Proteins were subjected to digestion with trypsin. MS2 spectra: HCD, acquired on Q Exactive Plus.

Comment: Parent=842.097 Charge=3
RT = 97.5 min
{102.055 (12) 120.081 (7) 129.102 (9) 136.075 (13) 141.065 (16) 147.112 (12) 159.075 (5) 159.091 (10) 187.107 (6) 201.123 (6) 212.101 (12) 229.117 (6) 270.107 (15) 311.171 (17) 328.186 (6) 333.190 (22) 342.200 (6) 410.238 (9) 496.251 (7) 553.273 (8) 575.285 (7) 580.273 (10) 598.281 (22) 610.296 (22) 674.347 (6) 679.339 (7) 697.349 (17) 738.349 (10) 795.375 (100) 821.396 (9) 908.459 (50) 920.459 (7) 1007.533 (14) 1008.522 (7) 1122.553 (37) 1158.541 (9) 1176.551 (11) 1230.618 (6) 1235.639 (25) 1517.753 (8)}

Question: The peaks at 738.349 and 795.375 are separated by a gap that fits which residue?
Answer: With a residue mass of 57.021, glycine (G) matches the gap of 57.026.

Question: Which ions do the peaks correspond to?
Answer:
ion	m/z
y7	795.38
y8	908.46
y10	1122.55
y11	1235.64
b6	598.28
y2	333.19
y5	610.30
internal PNV	311.17
b7	697.35
b2-H2O	141.07
b3-H2O	270.11
y9	1007.53
immonium Y	136.08
y1	147.11
immonium E	102.06
internal PN	212.10
b11	1176.55
b6-H2O	580.27
immonium W	159.09
y6	738.35
internal PNVV	410.24
y1-H2O	129.10
b11-H2O	1158.54
y4	553.27
b14	1517.75
b7-H2O	679.34
y3	496.25
internal IDV	328.19
internal ID	229.12
internal PNVVTY	674.35
internal VT	201.12
internal LID	342.20
b2	159.08

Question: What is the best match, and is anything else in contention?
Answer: {"GTEPNVVTYNTLIDVLGQGGYWK": "99%"}

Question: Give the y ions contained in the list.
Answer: y1, y2, y3, y4, y5, y6, y7, y8, y9, y10 and y11.

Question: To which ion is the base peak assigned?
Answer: It is y7 at m/z 795.375: the last 7 residues (GQGGYWK), charge 1+.

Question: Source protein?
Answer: Smr domain-containing protein (Mp_7g11380, A0AAF6BYE4), residues 474 to 496 (other genes whose proteins hold it: 1).